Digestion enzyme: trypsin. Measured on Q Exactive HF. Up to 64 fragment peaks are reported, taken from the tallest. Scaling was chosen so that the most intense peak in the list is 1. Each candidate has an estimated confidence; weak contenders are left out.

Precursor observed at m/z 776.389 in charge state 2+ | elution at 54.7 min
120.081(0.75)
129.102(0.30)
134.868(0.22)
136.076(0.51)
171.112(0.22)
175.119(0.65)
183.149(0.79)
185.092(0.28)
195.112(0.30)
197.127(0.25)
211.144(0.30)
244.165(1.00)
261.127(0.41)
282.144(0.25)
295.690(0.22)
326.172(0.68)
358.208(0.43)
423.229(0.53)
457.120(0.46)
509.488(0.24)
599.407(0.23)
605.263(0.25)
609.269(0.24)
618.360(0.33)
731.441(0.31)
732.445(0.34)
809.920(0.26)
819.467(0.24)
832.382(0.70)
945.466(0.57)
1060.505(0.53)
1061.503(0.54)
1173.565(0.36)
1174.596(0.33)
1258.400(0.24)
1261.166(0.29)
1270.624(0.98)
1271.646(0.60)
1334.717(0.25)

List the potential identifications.
1) [+42.0106]-AAPPIDLNLNGSGDR - 99%

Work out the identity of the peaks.
y1 175.119, b2 185.092, b3 282.144, internal PID 326.172, y6 605.263, y8 832.382, y9 945.466, y10 1060.505, y10 M+1 1061.503, y11 1173.565, y12 1270.624

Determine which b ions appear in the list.
b2 and b3.

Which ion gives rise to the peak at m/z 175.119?
m/z: 175.119 | Ion: y1 | Description: the last residue (R), charge 1+

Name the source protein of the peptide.
histone deacetylase (AFUA_2G03390, Q4WI19, Aspergillus fumigatus), residues 2 to 16.